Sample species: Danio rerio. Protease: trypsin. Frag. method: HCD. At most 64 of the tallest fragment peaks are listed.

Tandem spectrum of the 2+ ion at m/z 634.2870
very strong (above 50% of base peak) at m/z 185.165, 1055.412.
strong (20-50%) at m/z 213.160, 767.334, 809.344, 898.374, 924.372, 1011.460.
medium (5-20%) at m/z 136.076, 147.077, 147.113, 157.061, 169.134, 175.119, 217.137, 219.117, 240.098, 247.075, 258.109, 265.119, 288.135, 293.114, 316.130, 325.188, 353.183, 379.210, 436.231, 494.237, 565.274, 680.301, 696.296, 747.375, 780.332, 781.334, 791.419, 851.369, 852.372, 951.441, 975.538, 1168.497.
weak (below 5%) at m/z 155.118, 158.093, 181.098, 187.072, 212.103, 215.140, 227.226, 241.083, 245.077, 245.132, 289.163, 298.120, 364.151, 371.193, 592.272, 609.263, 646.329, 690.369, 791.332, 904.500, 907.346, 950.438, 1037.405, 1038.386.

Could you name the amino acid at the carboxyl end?
The residue is arginine (R).

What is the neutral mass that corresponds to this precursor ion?
First m/z − 1.00728, then × 2: 1266.559 Da.

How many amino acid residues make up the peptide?
10 residues long.

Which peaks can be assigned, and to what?
175.119 -> y1, 289.163 -> y2, 436.231 -> y3, 565.274 -> y4, 680.301 -> y5, 809.344 -> y6, 924.372 -> y7, 1055.412 -> y8, 1168.497 -> y9, 213.160 -> b2, 158.093 -> y1-17, 791.332 -> y6-18, 907.346 -> y7-17, 1037.405 -> y8-18, 1038.386 -> y8-17, 185.165 -> a2, 217.137 -> internal IM-28, 245.077 -> internal DE, 245.132 -> internal IM, 247.075 -> internal MD

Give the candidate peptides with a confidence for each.
* VIMDEDEFNR (almost certain, 99%)

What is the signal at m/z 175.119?
m/z 175.119 is labelled y1, which refers to the last residue (R), charge 1+.